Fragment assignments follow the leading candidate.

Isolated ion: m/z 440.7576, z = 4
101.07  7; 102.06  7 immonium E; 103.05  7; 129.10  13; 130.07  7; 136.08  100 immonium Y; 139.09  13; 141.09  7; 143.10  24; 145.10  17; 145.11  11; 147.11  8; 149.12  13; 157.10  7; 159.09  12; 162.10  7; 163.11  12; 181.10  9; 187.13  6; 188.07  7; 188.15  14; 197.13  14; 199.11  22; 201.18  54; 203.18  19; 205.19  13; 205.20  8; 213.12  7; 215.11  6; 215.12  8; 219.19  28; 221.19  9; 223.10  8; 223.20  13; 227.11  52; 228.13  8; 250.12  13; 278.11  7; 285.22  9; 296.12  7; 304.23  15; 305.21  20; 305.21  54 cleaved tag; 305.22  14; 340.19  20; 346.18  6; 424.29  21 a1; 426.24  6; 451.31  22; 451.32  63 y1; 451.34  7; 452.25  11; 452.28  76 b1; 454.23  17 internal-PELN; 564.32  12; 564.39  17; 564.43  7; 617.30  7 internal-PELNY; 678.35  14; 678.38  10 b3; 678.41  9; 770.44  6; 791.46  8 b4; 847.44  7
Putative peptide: (+304.21)-FPELNYQLK(+304.21), 0.95
Mods: an iTRAQ 8-plex tag on the N-terminus and an iTRAQ 8-plex tag on K9
Chemical formula: C69[13C]14H130N18[15N]2O21
Calculated mass: 1759.0130 Da
Error: -6.6 ppm
Backbone bonds with an ion: 4 of 8
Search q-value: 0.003
From protein: Signal transducer and activator of transcription (STAT3, A0ABI7ZCK2)
Position in protein: 355-363
Species: Felis catus
Residues whose order the peaks leave open: P2-E3, N5-L8

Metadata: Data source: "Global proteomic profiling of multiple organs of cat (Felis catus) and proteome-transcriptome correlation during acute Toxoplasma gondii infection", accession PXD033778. Sample from Felis catus. Sample details: time: 7 days post-infection. Cleaved with trypsin. What were the spectra measured on? TripleTOF 5600.